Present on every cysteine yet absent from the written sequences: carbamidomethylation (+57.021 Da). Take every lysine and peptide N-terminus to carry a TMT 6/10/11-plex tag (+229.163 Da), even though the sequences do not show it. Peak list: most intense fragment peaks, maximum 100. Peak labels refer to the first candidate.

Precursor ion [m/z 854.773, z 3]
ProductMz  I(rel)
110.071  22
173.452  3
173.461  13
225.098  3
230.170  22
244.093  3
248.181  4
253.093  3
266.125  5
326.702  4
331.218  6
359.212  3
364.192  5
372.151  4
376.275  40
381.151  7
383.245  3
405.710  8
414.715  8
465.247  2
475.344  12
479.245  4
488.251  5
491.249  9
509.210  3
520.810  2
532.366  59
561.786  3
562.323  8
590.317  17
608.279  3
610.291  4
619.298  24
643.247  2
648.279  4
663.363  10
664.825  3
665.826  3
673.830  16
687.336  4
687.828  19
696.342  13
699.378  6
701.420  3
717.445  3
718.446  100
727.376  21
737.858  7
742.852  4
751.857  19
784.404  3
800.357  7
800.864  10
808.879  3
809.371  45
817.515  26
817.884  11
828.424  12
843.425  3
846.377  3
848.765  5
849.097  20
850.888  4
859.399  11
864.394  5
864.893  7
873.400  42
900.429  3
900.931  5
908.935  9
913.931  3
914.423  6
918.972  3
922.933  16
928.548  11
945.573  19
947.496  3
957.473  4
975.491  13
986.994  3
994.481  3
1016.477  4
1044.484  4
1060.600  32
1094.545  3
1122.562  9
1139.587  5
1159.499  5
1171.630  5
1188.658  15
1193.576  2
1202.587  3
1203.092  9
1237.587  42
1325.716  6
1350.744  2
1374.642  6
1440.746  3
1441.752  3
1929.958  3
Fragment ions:
- imm H, 110.071
- internal-DH-CO, 225.098
- cleaved tag, 230.170
- internal-QD, 244.093
- internal-DH, 253.093
- internal-HQ, 266.125
- b1, 331.218
- b4^2, 364.192
- internal-QDQ, 372.151
- y1, 376.275
- internal-DHQ, 381.151
- b5-H2O^2, 405.710
- b5^2, 414.715
- y2, 475.344
- b6-H2O^2, 479.245
- b6^2, 488.251
- b2, 491.249
- internal-HQDQ, 509.210
- y3, 532.366
- b7^2, 561.786
- a3, 562.323
- b3, 590.317
- b8-H2O^2, 610.291
- b8^2, 619.298
- y9^2, 663.363
- b9^2, 687.828
- a4, 699.378
- y4-NH3, 701.420
- y4, 718.446
- b4, 727.376
- b10-H2O^2, 742.852
- b10^2, 751.857
- b11-NH3^2, 800.864
- b11^2, 809.371
- y5, 817.515
- b5, 828.424
- precursor-H2O^3, 848.765
- precursor-NH3^3, 849.097
- b12-H2O^2, 864.394
- b12-NH3^2, 864.893
- b12^2, 873.400
- b13-H2O^2, 913.931
- b13-NH3^2, 914.423
- b13^2, 922.933
- y6-NH3, 928.548
- y6, 945.573
- a6, 947.496
- b6, 975.491
- y14^2, 986.994
- b15^2, 1044.484
- y7, 1060.600
- b7, 1122.562
- y8-NH3, 1171.630
- y8, 1188.658
- b8, 1237.587
- y9, 1325.716
- b9, 1374.642
- y10, 1440.746
- y10+i, 1441.752
First choice: TCVHTFFDHQDQVWGVK (very high)
Share of listed intensity explained: 81%
Bond coverage: 16 of 16
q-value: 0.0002
Protein match: Superkiller complex protein 8 (SKIC8, Q9GZS3)
Taxon: Homo sapiens
Measured neutral mass: 2561.297 Da
Order not fixed by the main ion series: none

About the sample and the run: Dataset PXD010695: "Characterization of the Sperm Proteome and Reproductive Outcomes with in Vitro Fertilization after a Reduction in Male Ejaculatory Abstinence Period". Species sampled: Homo sapiens. The protease used was trypsin. The instrument in this experiment was Orbitrap Fusion; ions were fragmented by HCD.